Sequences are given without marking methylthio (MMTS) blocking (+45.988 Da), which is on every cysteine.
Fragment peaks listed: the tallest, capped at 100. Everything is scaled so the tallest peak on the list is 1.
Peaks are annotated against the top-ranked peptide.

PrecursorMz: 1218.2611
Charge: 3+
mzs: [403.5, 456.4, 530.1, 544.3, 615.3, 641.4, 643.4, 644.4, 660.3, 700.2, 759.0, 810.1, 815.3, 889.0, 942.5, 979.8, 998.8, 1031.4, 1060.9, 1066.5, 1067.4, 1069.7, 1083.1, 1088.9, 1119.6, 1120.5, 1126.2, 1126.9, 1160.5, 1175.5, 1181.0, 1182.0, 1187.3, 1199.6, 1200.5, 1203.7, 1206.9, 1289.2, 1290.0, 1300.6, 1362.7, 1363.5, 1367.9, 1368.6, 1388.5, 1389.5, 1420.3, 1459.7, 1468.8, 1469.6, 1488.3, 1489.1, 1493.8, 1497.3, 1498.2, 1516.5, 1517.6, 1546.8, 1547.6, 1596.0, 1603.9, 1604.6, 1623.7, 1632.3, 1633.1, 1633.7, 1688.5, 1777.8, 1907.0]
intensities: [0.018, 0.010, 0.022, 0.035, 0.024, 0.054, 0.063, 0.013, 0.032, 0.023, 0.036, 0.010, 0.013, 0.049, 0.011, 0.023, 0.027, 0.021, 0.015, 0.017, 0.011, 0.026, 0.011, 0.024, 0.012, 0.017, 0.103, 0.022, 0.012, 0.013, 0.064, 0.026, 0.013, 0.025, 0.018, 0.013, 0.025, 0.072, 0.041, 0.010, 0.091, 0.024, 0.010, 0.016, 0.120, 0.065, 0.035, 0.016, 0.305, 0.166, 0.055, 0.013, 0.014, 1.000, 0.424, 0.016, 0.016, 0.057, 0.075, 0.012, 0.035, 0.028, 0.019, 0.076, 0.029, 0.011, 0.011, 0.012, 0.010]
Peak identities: y(5) 641.4 | y(12) 1388.5 | y(13)++ +K 759.0 | y(15)++ +LF 889.0 | y(22)++ 1289.2 | y(23)++ +F 1362.7 | y(24)++ +D 1420.3 | y(25)++ +P 1468.8 | y(25)+++ 979.8 | y(26)++ +G 1497.3 | y(26)+++ 998.8 | y(28)++ +NV 1603.9 | y(29)++ +G 1632.3 | y(30)+++ +I 1126.2 | b(6) 660.3 | y(26)-H2O++ 1488.3 | b(6)-NH3 643.4 | b(7)-NH3 700.2 | b(6)-NH3 13C 644.4 | y(12) 13C 1389.5
Shortlist:
1) LYIGNVGPDFTDNDLIELFKPYGETAEPFYSK - 99%
Modified residues: none
Chemical formula: C171H246N36O53
Matched intensity: 59%
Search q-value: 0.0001
Protein match: RRM domain-containing protein (BEMITA_LOCUS3558, A0A9P0A520)
Location: 152-183
Organism: Bemisia tabaci
Precursor neutral mass: 3651.761 Da
Residues the ladder does not order: L1-Y2, N5-V6, T11-E17, L18-F19, P21-E27, P28-K32

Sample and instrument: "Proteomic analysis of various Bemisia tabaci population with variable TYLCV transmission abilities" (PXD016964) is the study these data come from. The material is from Bemisia tabaci. The sample: material: whole adult insects; medium: cotton seedlings. Proteins were subjected to digestion with trypsin. Instrument of acquisition: LTQ Orbitrap Velos. The fragment scans are low resolution (about ±0.5 m/z).